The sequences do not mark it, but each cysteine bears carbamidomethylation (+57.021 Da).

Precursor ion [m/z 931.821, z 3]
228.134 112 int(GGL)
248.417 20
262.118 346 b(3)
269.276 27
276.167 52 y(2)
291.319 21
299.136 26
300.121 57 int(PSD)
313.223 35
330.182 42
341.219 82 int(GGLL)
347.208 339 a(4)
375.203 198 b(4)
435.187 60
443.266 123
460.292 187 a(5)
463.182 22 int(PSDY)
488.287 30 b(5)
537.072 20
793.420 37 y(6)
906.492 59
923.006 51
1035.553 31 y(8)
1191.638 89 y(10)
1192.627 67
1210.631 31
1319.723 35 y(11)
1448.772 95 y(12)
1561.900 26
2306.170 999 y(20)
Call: FGGLLPSDYPNAIEKGVEIFQIETR (0.90)
Elemental formula: C128H197N31O39
Theoretical neutral mass: 2792.4385 Da
From protein: Mannosyl-3-phosphoglycerate synthase (mngA, A0A060HDM7)
Species: Nitrososphaera viennensis
Neutral mass: 2792.441 Da

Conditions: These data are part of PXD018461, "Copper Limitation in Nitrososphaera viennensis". Sample source (organism): Nitrososphaera viennensis EN76. Recorded for this sample: strain: EN76; material: cells; treatment: copper limitation (TETA chelator); time: 13 days; extract: TRIzol protein extract. Proteins were cut into peptides with trypsin. Acquisition instrument: Q Exactive Plus. Peaks come from MaxQuant's processed lists, in which most multiply charged fragments are given as 1+.